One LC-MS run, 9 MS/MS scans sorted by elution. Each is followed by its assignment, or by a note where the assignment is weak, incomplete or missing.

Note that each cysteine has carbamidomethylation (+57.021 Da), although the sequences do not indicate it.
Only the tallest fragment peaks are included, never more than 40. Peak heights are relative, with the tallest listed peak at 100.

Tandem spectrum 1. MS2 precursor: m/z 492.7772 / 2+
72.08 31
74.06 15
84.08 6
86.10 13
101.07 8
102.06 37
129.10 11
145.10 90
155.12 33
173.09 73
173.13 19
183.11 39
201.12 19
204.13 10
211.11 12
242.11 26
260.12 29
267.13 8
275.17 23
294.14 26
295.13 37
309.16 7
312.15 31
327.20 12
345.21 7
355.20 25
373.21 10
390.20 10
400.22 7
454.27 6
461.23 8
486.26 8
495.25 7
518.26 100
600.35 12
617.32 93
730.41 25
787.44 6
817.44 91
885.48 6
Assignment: VN[Deamidated]GISAGPIR [0.40]
Annotated peaks: 72.08 = Imm-V, 86.10 = Imm-L/I, 600.35 = y_6, 885.48 = y_9

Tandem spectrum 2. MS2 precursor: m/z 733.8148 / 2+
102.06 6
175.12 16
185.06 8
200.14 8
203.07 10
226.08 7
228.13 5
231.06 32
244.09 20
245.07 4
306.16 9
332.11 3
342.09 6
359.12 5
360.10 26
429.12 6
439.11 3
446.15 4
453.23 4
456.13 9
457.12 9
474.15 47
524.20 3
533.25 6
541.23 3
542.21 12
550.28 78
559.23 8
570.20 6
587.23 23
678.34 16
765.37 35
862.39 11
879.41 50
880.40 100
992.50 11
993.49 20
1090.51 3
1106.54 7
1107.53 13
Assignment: DDENIN[Deamidated]SQPFMR [0.95]
Molecular formula: C60H91N17O24S; Calculated monoisotopic mass: 1465.6144 Da; Explained intensity: 84%
Annotated peaks: 102.06 = Imm-E, 175.12 = y_1, 200.14 = NI-CO internal, 203.07 = a_2, 226.08 = EN-H2O internal, 228.13 = NI internal, 231.06 = b_2, 244.09 = EN internal, 245.07 = DE internal, 306.16 = y_2, 332.11 = a_3, 342.09 = b_3-H2O, 359.12 = DEN internal, 360.10 = b_3, 446.15 = a_4, 453.23 = y_3, 456.13 = b_4-H2O, 457.12 = b_4-NH3, 474.15 = b_4, 533.25 = y_4-NH3, 550.28 = y_4, 559.23 = a_5, 570.20 = b_5-NH3, 587.23 = b_5, 678.34 = y_5, 765.37 = y_6, 862.39 = y_7-H2O, 880.40 = y_7, 993.49 = y_8, 1107.53 = y_9

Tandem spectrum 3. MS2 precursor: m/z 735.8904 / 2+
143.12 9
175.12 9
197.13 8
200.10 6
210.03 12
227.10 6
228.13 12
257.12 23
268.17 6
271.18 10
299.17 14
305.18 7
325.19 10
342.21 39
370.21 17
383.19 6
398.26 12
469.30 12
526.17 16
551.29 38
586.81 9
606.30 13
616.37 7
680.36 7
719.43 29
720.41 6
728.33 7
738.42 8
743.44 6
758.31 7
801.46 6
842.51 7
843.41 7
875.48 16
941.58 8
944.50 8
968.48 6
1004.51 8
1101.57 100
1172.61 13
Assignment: GIGAAPEGVISAAAMR [0.90]
Molecular formula: C62H107N19O20S; Calculated monoisotopic mass: 1469.7660 Da; Explained intensity: 59%
Annotated peaks: 143.12 = a_2, 175.12 = y_1, 200.10 = GAA internal, 227.10 = PE internal, 228.13 = b_3, 271.18 = a_4, 299.17 = b_4, 342.21 = a_5, 370.21 = b_5, 383.19 = PEGV internal, 551.29 = y_11²⁺, 586.81 = y_12²⁺, 606.30 = y_6, 875.48 = y_9, 1004.51 = y_10, 1101.57 = y_11, 1172.61 = y_12

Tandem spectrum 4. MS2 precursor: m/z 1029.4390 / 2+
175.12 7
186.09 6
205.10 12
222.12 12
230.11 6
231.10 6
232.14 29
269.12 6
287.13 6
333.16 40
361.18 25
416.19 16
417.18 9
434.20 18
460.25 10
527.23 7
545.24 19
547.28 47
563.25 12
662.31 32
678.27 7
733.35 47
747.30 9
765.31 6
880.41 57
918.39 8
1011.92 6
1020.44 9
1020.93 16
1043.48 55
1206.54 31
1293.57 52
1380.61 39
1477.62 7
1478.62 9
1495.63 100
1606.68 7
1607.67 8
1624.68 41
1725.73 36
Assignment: FGQTEN[Deamidated]SSYYFADSVEGR [0.99]
Molecular formula: C90H124N22O34; Calculated monoisotopic mass: 2056.8650 Da; Explained intensity: 96%
Annotated peaks: 175.12 = y_1, 186.09 = GQ internal, 205.10 = b_2, 230.11 = QT internal, 231.10 = TE internal, 232.14 = y_2, 269.12 = GQT-H2O internal, 287.13 = GQT internal, 333.16 = b_3, 361.18 = y_3, 416.19 = b_4-H2O, 417.18 = b_4-NH3, 434.20 = b_4, 460.25 = y_4, 545.24 = b_5-H2O, 547.28 = y_5, 563.25 = b_5, 662.31 = y_6, 678.27 = b_6, 733.35 = y_7, 747.30 = b_7-H2O, 765.31 = b_7, 880.41 = y_8, 918.39 = y_16-H2O²⁺, 1020.44 = p-H2O²⁺, 1020.93 = p-NH3²⁺, 1043.48 = y_9, 1206.54 = y_10, 1293.57 = y_11, 1380.61 = y_12, 1477.62 = y_13-H2O, 1478.62 = y_13-NH3, 1495.63 = y_13, 1606.68 = y_14-H2O, 1624.68 = y_14, 1725.73 = y_15

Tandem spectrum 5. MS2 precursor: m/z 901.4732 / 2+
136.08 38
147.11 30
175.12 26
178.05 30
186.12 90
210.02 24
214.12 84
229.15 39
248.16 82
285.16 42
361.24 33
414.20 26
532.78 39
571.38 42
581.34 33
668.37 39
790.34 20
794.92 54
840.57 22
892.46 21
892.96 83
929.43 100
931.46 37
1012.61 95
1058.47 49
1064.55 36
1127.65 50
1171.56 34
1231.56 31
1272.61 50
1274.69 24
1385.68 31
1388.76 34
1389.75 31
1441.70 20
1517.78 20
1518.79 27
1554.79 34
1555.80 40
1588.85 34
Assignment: NVAENFN[Deamidated]GDRLPLLTK [0.99]
Molecular formula: C79H128N22O26; Calculated monoisotopic mass: 1800.9370 Da; Explained intensity: 62%
Annotated peaks: 147.11 = y_1, 186.12 = a_2, 214.12 = b_2, 248.16 = y_2, 285.16 = b_3, 361.24 = y_3, 414.20 = b_4, 571.38 = y_5, 790.34 = b_7, 794.92 = y_14²⁺, 840.57 = y_7, 892.46 = p-H2O²⁺, 892.96 = p-NH3²⁺, 1012.61 = y_9, 1127.65 = y_10, 1231.56 = b_11, 1274.69 = y_11, 1388.76 = y_12, 1441.70 = b_13, 1517.78 = y_13, 1518.79 = y_13 iso1, 1554.79 = b_14, 1555.80 = b_14 iso1, 1588.85 = y_14

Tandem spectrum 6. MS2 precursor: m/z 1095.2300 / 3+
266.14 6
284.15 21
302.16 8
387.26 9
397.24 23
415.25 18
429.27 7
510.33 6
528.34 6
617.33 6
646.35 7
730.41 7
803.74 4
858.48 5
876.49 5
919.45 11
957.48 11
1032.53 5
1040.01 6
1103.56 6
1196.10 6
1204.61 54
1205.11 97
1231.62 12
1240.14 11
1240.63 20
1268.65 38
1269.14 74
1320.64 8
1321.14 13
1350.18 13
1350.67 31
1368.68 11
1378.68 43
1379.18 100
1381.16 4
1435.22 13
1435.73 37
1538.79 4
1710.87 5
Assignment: VTTIIGYGAPNKS[Formyl]DTAGIHGAALGTDEVAATRK [0.15] or VTTIIGYGAPNKSDTAGIHGAALGT[Formyl]DEVAATRK [0.05] or VTTIIGYGAPNKSDTAGIHGAALGTDEVAAT[Formyl]RK [0.05] or VTTIIGYGAPNKSDT[Formyl]AGIHGAALGTDEVAATRK [0.05]
Annotated peaks, taking the likeliest candidate: 387.26 = a_4, 397.24 = b_4-H2O, 415.25 = b_4, 429.27 = TTII internal, 510.33 = b_5-H2O, 528.34 = b_5, 730.41 = b_7-H2O, 858.48 = b_9-H2O, 876.49 = b_9, 1196.10 = y_24-NH3²⁺, 1204.61 = y_24²⁺, 1205.11 = y_24²⁺ iso1, 1231.62 = y_25-NH3²⁺, 1240.14 = y_25²⁺, 1268.65 = y_26²⁺, 1350.18 = y_27²⁺, 1350.67 = y_27²⁺ iso1, 1378.68 = y_28²⁺, 1379.18 = y_28²⁺ iso1, 1435.22 = y_29²⁺, 1435.73 = y_29²⁺ iso1

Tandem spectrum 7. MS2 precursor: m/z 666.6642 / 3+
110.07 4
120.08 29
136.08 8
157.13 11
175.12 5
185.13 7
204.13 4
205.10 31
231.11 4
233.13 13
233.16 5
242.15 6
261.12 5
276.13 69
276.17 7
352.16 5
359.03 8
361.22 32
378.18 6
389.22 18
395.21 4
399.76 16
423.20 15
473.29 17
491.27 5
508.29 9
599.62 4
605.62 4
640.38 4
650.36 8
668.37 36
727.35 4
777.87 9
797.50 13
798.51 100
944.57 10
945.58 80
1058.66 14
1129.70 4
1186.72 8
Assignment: unidentified

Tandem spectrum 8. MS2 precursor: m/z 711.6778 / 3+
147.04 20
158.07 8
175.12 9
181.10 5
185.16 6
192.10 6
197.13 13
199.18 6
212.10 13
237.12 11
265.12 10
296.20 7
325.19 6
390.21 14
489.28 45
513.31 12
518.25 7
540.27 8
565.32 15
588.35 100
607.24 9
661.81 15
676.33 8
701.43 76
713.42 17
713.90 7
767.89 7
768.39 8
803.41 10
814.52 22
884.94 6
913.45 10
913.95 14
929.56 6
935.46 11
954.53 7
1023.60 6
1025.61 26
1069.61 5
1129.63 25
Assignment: YTTYAIVAGDPNIIVVNTR plus an iron(III) ion in place of three protons (+52.911 Da), site not determined [0.40]
Annotated peaks: 175.12 = y_1, 212.10 = PN internal, 237.12 = a_2, 265.12 = b_2, 325.19 = PNI internal, 390.21 = y_3, 489.28 = y_4, 513.31 = y_9²⁺, 588.35 = y_5, 701.43 = y_6, 814.52 = y_7, 1025.61 = y_9

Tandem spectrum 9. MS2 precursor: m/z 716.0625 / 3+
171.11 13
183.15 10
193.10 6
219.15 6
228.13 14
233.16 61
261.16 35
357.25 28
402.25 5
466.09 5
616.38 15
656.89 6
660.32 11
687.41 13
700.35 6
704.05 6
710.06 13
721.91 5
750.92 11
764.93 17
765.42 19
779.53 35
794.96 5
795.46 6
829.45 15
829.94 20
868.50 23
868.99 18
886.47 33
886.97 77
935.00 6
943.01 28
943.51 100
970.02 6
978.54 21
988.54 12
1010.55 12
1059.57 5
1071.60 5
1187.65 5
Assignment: FLLNESELRDQIATLLGGR as its M+1 isotope [0.90]
Molecular formula: C94H157N27O30; Calculated monoisotopic mass: 2144.1590 Da; Explained intensity: 64%
Annotated peaks: 228.13 = LGG internal, 233.16 = a_2, 261.16 = b_2, 402.25 = y_4, 616.38 = y_6, 656.89 = y_12²⁺, 687.41 = y_7, 710.06 = p-NH3³⁺, 764.93 = y_14²⁺, 765.42 = y_14²⁺ iso1, 829.45 = y_15²⁺, 829.94 = y_15²⁺ iso1, 886.47 = y_16²⁺, 886.97 = y_16²⁺ iso1, 943.01 = y_17²⁺, 943.51 = y_17²⁺ iso1

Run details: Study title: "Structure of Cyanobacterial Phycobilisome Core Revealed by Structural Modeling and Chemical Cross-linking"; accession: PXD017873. The specimen is from Synechocystis sp. PCC 6803 substr. GT-S. Conditions of this sample: treatment: BS3 chemical cross-linking. Digestion enzyme: trypsin. Data acquired on Q Exactive HF.